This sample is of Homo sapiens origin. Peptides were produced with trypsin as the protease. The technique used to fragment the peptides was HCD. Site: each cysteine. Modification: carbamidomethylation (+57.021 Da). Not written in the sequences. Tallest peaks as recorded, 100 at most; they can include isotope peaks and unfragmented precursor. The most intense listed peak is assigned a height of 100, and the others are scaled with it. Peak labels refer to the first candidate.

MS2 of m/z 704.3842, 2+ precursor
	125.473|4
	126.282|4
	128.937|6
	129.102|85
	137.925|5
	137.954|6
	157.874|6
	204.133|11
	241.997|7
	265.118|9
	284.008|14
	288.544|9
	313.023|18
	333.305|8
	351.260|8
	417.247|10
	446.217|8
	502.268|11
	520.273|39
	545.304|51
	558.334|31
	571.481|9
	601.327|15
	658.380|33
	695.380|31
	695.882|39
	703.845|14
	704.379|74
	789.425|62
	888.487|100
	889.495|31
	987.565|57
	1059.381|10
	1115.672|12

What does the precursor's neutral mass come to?
Taking the proton mass 1.00728 off the m/z and then multiplying by 2 gives 1406.754 Da.

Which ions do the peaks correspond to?
y2 (204.133) | y5 (417.247) | y7 (545.304) | y8 (658.380) | y9 (789.425) | y10 (888.487) | y11 (987.565) | y12 (1115.672) | y12^2 (558.334) | b4 (520.273) | y1-H2O (129.102) | b4-H2O (502.268) | b5-H2O (601.327) | a2 (265.118) | prec-H2O^2 (695.380) | prec-NH3^2 (695.882) | y10+i (889.495)

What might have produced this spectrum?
{"EYKVVMLGAGGVGK": 0.99}

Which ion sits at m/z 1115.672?
m/z 1115.672, ion y12, the last 12 residues (KVVMLGAGGVGK), charge 1+.

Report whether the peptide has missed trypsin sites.
1 in total, after K3.

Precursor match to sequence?
The theoretical value, m/z 704.3869, yields a relative error of -3.8 ppm.

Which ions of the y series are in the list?
y2, y5, y7, y8, y9, y10, y11 and y12.